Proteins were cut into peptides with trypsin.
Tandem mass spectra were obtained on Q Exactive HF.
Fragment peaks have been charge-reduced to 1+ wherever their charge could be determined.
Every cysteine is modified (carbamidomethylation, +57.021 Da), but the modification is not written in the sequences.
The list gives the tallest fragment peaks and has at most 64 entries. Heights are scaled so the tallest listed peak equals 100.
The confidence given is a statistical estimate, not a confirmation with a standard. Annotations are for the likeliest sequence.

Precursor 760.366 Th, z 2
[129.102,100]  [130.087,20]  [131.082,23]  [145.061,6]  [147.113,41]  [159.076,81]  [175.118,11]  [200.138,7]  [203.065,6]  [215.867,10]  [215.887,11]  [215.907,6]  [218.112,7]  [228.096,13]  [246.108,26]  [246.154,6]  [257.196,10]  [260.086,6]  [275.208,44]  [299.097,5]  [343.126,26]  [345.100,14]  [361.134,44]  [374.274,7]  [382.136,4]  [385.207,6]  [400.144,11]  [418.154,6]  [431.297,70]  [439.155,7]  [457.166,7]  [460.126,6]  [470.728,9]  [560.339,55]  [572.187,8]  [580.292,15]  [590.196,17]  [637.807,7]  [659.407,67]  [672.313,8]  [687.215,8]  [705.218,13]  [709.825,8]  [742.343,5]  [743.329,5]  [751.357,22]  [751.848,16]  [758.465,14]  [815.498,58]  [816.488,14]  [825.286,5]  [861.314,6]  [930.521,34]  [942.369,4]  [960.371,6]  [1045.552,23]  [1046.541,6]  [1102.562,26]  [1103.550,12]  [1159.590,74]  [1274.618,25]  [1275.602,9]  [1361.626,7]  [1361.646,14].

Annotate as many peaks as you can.
129.102 (y1-H2O), 130.087 (y1-NH3), 131.082 (a2), 145.061 (int(GS)), 147.113 (y1), 159.076 (b2), 203.065 (int(SD)), 218.112 (a3), 228.096 (b3-H2O), 246.108 (b3), 257.196 (y2-H2O), 260.086 (int(GSD)), 275.208 (y2), 343.126 (b4-H2O), 345.100 (int(DGGD)), 361.134 (b4), 374.274 (y3), 385.207 (int(GVVE)), 400.144 (b5-H2O), 418.154 (b5), 431.297 (y4), 457.166 (b6-H2O), 560.339 (y5), 572.187 (b7-H2O), 580.292 (y12(2+)), 590.196 (b7), 637.807 (y13(2+)), 659.407 (y6), 672.313 (y14-H2O(2+)), 687.215 (b8-H2O), 751.357 (prec-H2O(2+)), 751.848 (prec-NH3(2+)), 758.465 (y7), 815.498 (y8), 861.314 (b10), 930.521 (y9), 942.369 (b11-H2O), 1045.552 (y10), 1102.562 (y11), 1159.590 (y12), 1274.618 (y13), 1361.646 (y14)

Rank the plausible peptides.
  TGSDGGDDGVVEGVKK - 0.99

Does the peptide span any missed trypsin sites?
1, on the C-terminal side of K15.

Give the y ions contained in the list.
y1, y2, y3, y4, y5, y6, y7, y8, y9, y10, y11, y12, y13 and y14.

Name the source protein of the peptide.
Uncharacterized protein (LOC100827723, I1IQE0), residues 108 to 123.